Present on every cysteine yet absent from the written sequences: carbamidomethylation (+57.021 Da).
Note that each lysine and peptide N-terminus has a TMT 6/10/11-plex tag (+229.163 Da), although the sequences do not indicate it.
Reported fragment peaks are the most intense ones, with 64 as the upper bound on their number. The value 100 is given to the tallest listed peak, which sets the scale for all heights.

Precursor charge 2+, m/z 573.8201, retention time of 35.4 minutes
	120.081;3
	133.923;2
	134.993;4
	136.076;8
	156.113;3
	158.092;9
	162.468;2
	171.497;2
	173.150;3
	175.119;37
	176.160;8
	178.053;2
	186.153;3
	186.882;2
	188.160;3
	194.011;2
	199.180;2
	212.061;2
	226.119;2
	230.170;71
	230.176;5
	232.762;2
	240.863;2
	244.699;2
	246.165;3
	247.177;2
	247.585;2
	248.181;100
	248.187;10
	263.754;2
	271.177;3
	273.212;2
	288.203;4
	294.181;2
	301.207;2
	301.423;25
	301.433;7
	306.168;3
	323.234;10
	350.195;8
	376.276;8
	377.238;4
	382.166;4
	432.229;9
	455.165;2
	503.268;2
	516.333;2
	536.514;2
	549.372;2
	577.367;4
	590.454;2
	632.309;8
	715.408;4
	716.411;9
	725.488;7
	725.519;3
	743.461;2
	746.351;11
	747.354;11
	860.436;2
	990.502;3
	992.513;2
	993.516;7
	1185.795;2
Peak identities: 230.170 cleaved tag, 175.119 y1, 746.351 b5, 432.229 b2, 158.092 y1-NH3, 632.309 b4, 715.408 y6, 288.203 y2, 271.177 y2-NH3, 503.268 b3
ID: SDAENLLR
Probability correct: 98%
Formula: C45[13C]4H84N13[15N]O17 | Monoisotopic mass: 1145.6243 Da | Error: +1.1 ppm | Cleavages seen: 6 of 7 | Protein: SH2 domain-containing adapter protein B (Shb, Q6PD21) | Protein positions: 412-419 | Species: Mus musculus | Measured neutral mass: 1145.626 Da | Residues the ladder does not order: S1-D2

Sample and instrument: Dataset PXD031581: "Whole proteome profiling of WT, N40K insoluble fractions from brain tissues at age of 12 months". Organism(s): Mus musculus. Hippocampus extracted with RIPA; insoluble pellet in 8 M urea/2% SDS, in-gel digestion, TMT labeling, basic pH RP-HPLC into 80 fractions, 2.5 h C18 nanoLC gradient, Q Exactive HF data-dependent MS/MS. Digest: trypsin. Spectra from Q Exactive HF, fragmentation method HCD.